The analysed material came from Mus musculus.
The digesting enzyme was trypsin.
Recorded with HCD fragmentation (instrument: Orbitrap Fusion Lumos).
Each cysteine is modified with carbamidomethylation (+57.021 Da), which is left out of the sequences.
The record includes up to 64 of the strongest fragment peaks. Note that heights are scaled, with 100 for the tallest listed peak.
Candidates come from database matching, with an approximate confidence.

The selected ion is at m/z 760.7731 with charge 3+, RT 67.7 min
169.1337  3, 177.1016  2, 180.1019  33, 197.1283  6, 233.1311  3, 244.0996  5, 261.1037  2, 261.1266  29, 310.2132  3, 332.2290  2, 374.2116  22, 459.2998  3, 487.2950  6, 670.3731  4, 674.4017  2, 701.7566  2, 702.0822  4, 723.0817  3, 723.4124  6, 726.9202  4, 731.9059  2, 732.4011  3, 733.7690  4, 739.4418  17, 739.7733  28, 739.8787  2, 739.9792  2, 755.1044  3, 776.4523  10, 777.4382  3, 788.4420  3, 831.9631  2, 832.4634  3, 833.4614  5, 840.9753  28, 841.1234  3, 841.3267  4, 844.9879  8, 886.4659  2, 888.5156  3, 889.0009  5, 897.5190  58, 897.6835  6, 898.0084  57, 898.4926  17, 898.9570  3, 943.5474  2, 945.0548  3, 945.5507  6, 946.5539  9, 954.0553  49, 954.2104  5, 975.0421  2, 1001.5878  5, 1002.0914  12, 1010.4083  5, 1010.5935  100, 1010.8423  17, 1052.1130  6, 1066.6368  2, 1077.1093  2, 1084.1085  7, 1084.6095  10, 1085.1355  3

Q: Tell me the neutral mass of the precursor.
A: Using (m/z − 1.00728) × 3, the mass is 2279.297 Da.

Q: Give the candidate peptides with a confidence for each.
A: LM(+15.99)LLLEVISGERLPRPDKGK (0.98)

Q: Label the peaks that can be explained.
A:
332.2290 → y3
1066.6368 → y9
670.3731 → y12(2+)
726.9202 → y13(2+)
776.4523 → y14(2+)
840.9753 → y15(2+)
897.5190 → y16(2+)
954.0553 → y17(2+)
1010.5935 → y18(2+)
1084.1085 → y19(2+)
723.0817 → y19(3+)
261.1266 → b2
374.2116 → b3
487.2950 → b4
975.0421 → b17(2+)
831.9631 → y15-18(2+)
832.4634 → y15-17(2+)
888.5156 → y16-18(2+)
889.0009 → y16-17(2+)
945.0548 → y17-18(2+)
945.5507 → y17-17(2+)
1001.5878 → y18-18(2+)
1002.0914 → y18-17(2+)
1052.1130 → y19-64(2+)
197.1283 → b2-64
310.2132 → b3-64
233.1311 → a2
459.2998 → a4
739.4418 → p-64(3+)
755.1044 → p-17(3+)
723.4124 → y19(3+) isotope
739.7733 → p-64(3+) isotope
1084.6095 → y19(2+) isotope